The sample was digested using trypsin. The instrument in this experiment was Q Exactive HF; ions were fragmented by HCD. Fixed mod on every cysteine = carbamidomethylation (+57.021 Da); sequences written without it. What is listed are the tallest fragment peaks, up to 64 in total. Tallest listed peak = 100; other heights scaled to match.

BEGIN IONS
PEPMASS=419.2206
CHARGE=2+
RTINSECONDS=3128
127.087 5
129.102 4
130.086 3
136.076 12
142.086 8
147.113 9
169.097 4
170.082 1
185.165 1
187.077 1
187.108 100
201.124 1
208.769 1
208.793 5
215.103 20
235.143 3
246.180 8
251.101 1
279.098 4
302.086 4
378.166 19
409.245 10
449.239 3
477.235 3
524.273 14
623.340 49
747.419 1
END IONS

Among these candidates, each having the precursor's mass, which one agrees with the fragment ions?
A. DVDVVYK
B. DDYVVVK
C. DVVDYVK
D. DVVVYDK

Option C.

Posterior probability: 99%
Peak identities:
ion	m/z
a2	187.11
y5	623.34
b2	215.10
int(VDY)	378.17
y4	524.27
imm Y	136.08
y3	409.25
y1	147.11
y2	246.18
int(DY)	279.10
y1-H2O	129.10
int(VVDY)	477.24
y1-NH3	130.09
int(DY-CO)	251.10